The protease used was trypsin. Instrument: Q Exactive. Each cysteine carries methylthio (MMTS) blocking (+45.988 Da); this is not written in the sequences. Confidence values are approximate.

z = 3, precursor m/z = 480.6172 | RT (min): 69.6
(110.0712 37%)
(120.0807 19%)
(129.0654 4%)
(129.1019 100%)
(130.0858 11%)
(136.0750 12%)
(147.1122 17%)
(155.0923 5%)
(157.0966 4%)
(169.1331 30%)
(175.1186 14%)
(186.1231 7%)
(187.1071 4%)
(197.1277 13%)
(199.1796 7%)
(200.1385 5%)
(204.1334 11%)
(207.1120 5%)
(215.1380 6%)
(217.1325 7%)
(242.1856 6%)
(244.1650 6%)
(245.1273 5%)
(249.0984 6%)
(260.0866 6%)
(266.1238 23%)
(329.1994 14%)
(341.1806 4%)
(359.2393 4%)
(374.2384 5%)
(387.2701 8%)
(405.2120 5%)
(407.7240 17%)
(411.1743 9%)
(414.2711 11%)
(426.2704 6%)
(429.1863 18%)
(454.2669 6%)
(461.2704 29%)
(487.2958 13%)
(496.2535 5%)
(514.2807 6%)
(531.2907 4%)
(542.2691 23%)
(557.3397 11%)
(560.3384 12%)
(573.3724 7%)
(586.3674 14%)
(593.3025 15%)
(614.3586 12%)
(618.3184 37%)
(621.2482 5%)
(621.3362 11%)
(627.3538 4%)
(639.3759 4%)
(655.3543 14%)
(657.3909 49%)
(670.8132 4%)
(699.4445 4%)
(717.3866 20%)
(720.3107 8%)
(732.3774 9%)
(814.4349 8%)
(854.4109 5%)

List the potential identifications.
HQYILKPVSGLGK
Assignment confidence: 0.99

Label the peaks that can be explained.
y1 +K at 147.11; y2 +G at 204.13; y4 +GL at 374.24; y5 +S at 461.27; y6 +V at 560.34; y7 +P at 657.39; y7++ at 329.20; b2 +HQ at 266.12; b3 +Y at 429.19; b4 +I at 542.27; b5 +L at 655.35; y1-H2O at 129.10; y1-NH3 at 130.09; y2-H2O at 186.12; y2-NH3 at 187.11; y7-H2O at 639.38; b2-NH3 at 249.10; b3-H2O at 411.17; int. PVSG at 341.18; int. QYI at 405.21; int. PVSGL at 454.27; imm H at 110.07; imm Y at 136.08
Looks chimeric with: FPVSELNR [z=2] - y1 at 175.12; b2 at 245.13; y4 at 531.29; y5 at 618.32; y6 at 717.39; y7 at 814.43